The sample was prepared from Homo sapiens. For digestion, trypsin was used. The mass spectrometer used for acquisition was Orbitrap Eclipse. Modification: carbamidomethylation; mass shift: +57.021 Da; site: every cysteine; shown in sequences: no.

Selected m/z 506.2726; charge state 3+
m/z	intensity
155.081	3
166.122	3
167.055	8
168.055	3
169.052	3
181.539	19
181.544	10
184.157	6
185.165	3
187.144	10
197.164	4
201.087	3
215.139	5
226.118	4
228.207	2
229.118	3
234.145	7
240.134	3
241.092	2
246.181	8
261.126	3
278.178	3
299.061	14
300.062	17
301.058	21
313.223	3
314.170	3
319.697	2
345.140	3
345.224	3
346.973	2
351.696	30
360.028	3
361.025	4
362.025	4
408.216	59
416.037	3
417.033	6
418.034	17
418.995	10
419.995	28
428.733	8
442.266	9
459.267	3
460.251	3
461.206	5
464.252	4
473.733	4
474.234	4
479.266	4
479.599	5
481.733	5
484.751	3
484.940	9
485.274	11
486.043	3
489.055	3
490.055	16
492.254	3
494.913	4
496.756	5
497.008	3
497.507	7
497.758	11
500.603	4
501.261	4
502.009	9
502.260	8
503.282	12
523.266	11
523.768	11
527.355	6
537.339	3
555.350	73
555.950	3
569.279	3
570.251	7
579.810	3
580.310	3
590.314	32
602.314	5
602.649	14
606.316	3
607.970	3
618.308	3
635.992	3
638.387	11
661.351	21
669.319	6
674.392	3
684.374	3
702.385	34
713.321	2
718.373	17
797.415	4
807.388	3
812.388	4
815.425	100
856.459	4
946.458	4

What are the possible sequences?
KIAELM(ox)PGASGAEVK
ID confidence: confident

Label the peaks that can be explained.
mz,ion
155.081,int. PG
201.087,int. AE
226.118,int. PGA
229.118,int. EV
246.181,y2
261.126,int. LM(ox)
278.178,b5(2+)
313.223,b3
314.170,int. IAE
345.140,int. SGAE
351.696,b6(2+)
408.216,y9(2+)
428.733,b8(2+)
442.266,b4
461.206,int. AELM(ox)
464.252,b9(2+)
481.733,y10(2+)
484.940,parent-CH4SO(3+)
485.274,y5-H2O
503.282,y5
527.355,a5
537.339,b5-H2O
555.350,b5
590.314,y6
638.387,b6-CH4SO
661.351,y7
674.392,a6
684.374,b6-H2O
702.385,b6
718.373,y8
797.415,y9-H2O
815.425,y9
856.459,b8

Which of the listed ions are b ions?
b3, b4, b5, b6, b8 and b9.

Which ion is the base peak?
m/z 815.425 is identified as y9, representing the last 9 residues (PGASGAEVK), charge 1+.

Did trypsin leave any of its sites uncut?
The chain stayed uncut after K1, which makes 1.